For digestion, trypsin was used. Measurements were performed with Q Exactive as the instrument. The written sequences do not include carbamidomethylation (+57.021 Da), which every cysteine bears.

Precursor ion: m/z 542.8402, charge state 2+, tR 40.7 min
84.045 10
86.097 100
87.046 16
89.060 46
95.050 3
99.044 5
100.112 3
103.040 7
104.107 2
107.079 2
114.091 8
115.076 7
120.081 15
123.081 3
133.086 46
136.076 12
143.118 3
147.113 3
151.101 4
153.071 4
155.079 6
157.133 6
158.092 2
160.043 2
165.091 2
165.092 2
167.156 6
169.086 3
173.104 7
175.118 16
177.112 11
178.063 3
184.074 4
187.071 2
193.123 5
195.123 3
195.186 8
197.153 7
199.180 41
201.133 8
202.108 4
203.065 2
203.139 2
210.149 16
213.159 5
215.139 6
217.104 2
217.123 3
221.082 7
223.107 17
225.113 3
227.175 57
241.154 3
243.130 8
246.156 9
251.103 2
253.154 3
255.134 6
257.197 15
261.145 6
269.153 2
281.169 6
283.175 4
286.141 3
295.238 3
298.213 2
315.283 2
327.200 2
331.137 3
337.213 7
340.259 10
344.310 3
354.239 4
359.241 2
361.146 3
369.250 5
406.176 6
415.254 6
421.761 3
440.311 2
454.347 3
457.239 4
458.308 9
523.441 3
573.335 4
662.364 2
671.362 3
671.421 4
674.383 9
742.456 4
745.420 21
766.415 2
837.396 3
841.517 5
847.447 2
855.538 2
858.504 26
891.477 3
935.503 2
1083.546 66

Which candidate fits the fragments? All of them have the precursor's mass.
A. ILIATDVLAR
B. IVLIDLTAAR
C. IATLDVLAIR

Answer A: ILIATDVLAR.

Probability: 0.99
Matched peaks:
86.097  Imm-L/I
158.092  y1-NH3
175.118  y1
199.180  a2
227.175  b2
246.156  y2
298.213  internal-LIA
340.259  b3
359.241  y3
458.308  y4
573.335  y5
674.383  y6
745.420  y7
858.504  y8